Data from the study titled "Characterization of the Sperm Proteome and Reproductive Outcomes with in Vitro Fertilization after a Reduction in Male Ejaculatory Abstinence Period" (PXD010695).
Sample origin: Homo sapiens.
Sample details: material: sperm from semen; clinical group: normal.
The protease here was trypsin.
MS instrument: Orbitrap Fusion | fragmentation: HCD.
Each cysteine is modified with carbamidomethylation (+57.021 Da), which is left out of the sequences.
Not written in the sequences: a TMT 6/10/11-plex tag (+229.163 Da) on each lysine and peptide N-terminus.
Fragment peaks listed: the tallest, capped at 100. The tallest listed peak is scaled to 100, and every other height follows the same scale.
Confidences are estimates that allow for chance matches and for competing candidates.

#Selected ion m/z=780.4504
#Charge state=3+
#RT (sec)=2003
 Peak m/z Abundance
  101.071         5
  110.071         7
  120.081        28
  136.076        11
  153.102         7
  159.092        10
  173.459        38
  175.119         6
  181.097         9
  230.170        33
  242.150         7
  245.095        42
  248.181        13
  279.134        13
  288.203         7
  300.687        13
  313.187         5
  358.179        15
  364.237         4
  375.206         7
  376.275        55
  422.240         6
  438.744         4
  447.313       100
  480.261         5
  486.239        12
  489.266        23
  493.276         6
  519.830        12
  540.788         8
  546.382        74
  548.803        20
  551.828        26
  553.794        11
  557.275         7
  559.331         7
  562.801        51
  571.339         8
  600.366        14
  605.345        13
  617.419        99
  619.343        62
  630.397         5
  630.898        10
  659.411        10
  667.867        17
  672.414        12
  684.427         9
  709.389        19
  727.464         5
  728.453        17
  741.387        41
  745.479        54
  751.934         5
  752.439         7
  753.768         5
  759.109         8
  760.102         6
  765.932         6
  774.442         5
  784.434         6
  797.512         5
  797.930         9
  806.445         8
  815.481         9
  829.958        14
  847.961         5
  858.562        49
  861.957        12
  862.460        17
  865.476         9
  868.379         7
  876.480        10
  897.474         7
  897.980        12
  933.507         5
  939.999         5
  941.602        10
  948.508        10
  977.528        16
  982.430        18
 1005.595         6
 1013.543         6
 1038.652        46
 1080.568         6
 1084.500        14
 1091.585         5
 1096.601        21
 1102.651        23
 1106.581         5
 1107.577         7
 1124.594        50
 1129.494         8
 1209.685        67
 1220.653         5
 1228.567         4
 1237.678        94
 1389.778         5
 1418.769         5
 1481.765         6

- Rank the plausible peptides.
  RVDFETFLPM(ox)LQAVAK, 0.90

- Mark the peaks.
  101.071 [imm Q] | 120.081 [imm F] | 230.170 [tag ion] | 242.150 [int(LQ)] | 245.095 [int(PM(ox))] | 300.687 [b3++] | 313.187 [int(LQA)] | 358.179 [int(LPM(ox))] | 376.275 [y1] | 438.744 [b5++] | 447.313 [y2] | 480.261 [b6-H2O++] | 486.239 [int(PM(ox)LQ)] | 489.266 [b6++] | 519.830 [y8-CH4SO++] | 546.382 [y3] | 551.828 [y8++] | 553.794 [b7-H2O++] | 557.275 [int(PM(ox)LQA)] | 562.801 [b7++] | 600.366 [b3] | 617.419 [y4] | 619.343 [b8++] | 667.867 [b9++] | 728.453 [y5-NH3] | 741.387 [b10++] | 745.479 [y5] | 759.109 [prec-CH4SO+++] | 774.442 [prec-H2O+++] | 797.930 [b11++] | 858.562 [y6] | 861.957 [b12++] | 862.460 [b12++ isotope] | 876.480 [b5] | 897.474 [b13++] | 897.980 [b13++ isotope] | 941.602 [y7-CH4SO] | 977.528 [b6] | 1005.595 [y7] | 1038.652 [y8-CH4SO] | 1096.601 [a7] | 1102.651 [y8] | 1106.581 [b7-H2O] | 1107.577 [b7-NH3] | 1124.594 [b7] | 1209.685 [a8] | 1220.653 [b8-NH3] | 1237.678 [b8] | 1481.765 [b10]

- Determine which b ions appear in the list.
  b3, b5, b6, b7, b8, b9, b10, b11, b12 and b13.

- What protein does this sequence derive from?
  Myosin light chain 6B (MYL6B, P14649), residues 121 to 136.

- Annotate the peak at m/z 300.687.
  The ion b3++ gives the peak at m/z 300.687; it corresponds to the first 3 residues (RVD), charge 2+.